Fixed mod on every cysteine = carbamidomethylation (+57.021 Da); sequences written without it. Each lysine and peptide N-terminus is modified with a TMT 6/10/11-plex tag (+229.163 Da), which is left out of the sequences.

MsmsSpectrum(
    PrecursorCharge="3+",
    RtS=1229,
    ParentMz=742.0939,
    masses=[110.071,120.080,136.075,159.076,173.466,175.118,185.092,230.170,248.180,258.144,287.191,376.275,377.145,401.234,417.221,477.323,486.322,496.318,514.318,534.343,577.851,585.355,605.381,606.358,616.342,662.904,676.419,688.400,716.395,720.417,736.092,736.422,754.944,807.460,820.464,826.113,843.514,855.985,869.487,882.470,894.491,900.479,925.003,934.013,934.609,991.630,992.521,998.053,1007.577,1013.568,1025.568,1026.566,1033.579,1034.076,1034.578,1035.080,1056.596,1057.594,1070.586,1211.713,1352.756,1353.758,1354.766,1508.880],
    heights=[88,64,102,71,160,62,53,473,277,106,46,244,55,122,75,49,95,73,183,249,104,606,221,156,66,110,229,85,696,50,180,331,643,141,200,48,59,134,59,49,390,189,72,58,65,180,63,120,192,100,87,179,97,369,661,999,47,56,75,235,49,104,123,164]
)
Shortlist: {"GNLAMPSIGYGSNKK": "99%"}
Modifications: only the fixed ones | Formula: C90[13C]12H169N22[15N]3O27S | Theoretical neutral mass: 2223.2654 Da | Error: -2.5 ppm | Share of listed intensity explained: 51% | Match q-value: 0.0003 | Taxon: Chaetomium thermophilum | Order not shown by the fragments: P6-S7, S12-K14
Matched peaks:
mz,ion
136.075,imm(Y)
185.092,internal PS
230.170,whole tag
258.144,internal SIG
287.191,b1
376.275,y1
401.234,b2
486.322,a3
496.318,y5^2+
514.318,b3
577.851,y6^2+
585.355,b4
606.358,y7^2+
662.904,y8^2+
688.400,a5
716.395,b5
736.092,p-H2O^3+
736.422,p-NH3^3+
754.944,y10^2+
820.464,y11^2+
855.985,y12^2+
882.470,b7-H2O
900.479,b7
925.003,b14^2+
934.609,y4
991.630,y5
1013.568,b8
1070.586,b9
1211.713,y7
1508.880,y10

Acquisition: Sample from Thermochaetoides thermophila. Experimental condition: strain: CGMCC 3.17990; material: mycelium; medium: CCM medium; time: 3 days growth; temperature: 30, 50 and 55 °C mixed in one TMT set; fraction: 13. Protease: trypsin. Setup: Q Exactive Plus, HCD.